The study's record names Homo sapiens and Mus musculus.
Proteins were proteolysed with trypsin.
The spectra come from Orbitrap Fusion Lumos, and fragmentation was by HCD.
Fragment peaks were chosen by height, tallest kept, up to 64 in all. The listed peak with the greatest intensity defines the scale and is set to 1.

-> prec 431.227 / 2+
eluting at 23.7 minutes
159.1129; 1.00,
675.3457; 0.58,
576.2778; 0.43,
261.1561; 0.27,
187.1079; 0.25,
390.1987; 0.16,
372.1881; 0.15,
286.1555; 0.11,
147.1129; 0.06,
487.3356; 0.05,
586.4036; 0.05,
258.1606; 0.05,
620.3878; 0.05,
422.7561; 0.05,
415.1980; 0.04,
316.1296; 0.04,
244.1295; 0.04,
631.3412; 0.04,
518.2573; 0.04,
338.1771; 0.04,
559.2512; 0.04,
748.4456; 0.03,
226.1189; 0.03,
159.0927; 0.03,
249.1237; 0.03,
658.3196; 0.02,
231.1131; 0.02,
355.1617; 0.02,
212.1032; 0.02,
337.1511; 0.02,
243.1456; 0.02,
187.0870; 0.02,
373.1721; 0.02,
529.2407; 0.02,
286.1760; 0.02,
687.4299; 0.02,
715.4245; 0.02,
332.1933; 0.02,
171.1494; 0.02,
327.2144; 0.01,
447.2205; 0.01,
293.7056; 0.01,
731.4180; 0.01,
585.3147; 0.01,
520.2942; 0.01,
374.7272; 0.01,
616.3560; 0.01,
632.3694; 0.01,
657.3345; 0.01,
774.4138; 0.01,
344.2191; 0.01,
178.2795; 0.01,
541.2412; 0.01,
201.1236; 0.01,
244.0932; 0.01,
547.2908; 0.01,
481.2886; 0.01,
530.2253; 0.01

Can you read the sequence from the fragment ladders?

The 2+ precursor ion, m/z 431.227, has neutral mass 860.439 Da.

y ions read from the C-terminal end; the starting point is water plus a proton (19.018):
y1 147.1129: +128.0951 = K
y2 261.1561: +114.0432 = N
y3 390.1987: +129.0426 = E
y4 576.2778: +186.0791 = W
y5 675.3457: +99.0679 = V
y6 774.4138: +99.0681 = V
The gap from the last y ion to the whole peptide (MH+) is 87.03, which corresponds to S

b-ion ladder, read starting at the N-terminus, from a single proton (1.007):
b2 187.1079: +186.1006 = tentatively S + V, order unknown
b3 286.1760: +99.0681 = V

The peptide SVVWENK is the match, with a theoretical mass of 860.439 Da.

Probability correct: 99%
Marked peaks: 147.1129 = y1+ | 159.0927 = imm(W) | 159.1129 = a2+ | 187.1079 = b2+ | 243.1456 = y2-H2O+ | 244.0932 = int EN | 244.1295 = y2-NH3+ | 258.1606 = int VW-CO | 261.1561 = y2+ | 286.1555 = int VW | 286.1760 = b3+ | 316.1296 = int WE | 338.1771 = y5++ | 372.1881 = y3-H2O+ | 373.1721 = y3-NH3+ | 390.1987 = y3+ | 415.1980 = int VWE | 529.2407 = int VWEN | 559.2512 = y4-NH3+ | 576.2778 = y4+ | 657.3345 = y5-H2O+ | 658.3196 = y5-NH3+ | 675.3457 = y5+ | 774.4138 = y6+